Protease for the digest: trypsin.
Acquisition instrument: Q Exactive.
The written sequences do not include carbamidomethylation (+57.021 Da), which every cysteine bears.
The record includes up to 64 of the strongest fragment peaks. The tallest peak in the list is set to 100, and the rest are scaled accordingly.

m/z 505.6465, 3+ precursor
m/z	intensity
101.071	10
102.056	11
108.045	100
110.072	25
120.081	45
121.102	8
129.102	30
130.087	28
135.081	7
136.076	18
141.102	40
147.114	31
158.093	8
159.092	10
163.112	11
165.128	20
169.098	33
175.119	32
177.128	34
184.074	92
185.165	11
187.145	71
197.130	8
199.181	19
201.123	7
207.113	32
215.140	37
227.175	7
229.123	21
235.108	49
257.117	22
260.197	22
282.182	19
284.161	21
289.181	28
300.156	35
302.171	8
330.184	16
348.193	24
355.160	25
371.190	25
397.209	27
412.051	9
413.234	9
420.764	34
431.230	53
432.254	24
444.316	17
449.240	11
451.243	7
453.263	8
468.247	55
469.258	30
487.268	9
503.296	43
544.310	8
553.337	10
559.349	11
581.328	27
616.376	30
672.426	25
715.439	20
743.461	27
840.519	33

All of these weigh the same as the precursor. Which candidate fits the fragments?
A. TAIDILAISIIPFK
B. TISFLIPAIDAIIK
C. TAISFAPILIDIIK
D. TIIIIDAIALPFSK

Select B (TISFLIPAIDAIIK). b and y ions matched: 1 for A, 12 for B, 3 for C and 2 for D.

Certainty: high, 99%
Assigned peaks: 120.081 imm F; 129.102 y_1-18; 130.087 y_1-17; 147.114 y_1; 187.145 y_3(2+); 197.130 b_2-18; 215.140 b_2; 260.197 y_2; 282.182 internal-IPA; 284.161 b_3-18; 300.156 internal-AID; 302.171 b_3; 330.184 internal-ISF-18; 348.193 internal-ISF; 371.190 internal-AIDA; 397.209 internal-PAID; 420.764 y_8(2+); 431.230 b_4-18; 444.316 y_4; 449.240 b_4; 468.247 internal-PAIDA; 544.310 b_5-18; 559.349 y_5; 581.328 internal-PAIDAI; 672.426 y_6; 743.461 y_7; 840.519 y_8